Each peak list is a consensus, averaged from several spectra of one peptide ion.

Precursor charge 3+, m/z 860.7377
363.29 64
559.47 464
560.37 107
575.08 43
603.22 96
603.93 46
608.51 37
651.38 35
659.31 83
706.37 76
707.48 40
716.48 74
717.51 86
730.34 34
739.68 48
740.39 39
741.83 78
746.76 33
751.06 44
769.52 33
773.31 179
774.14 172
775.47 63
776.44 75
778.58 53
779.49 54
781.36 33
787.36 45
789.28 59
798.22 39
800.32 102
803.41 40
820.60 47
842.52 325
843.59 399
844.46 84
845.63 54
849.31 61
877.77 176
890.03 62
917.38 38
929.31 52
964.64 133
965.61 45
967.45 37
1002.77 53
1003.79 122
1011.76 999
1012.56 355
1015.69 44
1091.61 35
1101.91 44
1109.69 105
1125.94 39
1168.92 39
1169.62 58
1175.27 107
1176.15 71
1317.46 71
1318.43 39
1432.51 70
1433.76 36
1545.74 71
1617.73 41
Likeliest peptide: (+42.01)-M(+15.99)ISRSY(+79.97)TNLLDLASGNFPVMGR, probability 0.50; or (+42.01)-M(+15.99)IS(+79.97)RSYTNLLDLASGNFPVMGR, probability 0.20; or (+42.01)-M(+15.99)ISRS(+79.97)YTNLLDLASGNFPVMGR, probability 0.20; or (+42.01)-M(+15.99)ISRSYT(+79.97)NLLDLASGNFPVMGR, probability 0.10
The peaks do not settle the modification site.
Protein: Probable alpha,alpha-trehalose-phosphate synthase [UDP-forming] 7 (TPS7, Q9LMI0)
Protein positions: 1-22
Protein's organism: Arabidopsis thaliana
Fragment matches (first sequence):
363.29  y3
559.47  y5
560.37  y5 M+1
575.08  y11++
603.22  b9++
659.31  b10++
706.37  y6
707.48  y6 M+1
773.31  b12++
800.32  b13-H2O++ or b13-NH3++
803.41  y7-NH3
820.60  y7
843.59  b14-H2O++
877.77  y8
964.64  y9
965.61  y9 M+1
1011.76  b17++
1091.61  b8
1109.69  b19++
1175.27  b20++
1432.51  b11
1545.74  b12

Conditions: Sample: Arabidopsis thaliana. The fragments were produced by CID. Fragment masses are of low resolution, good to about 0.5 m/z.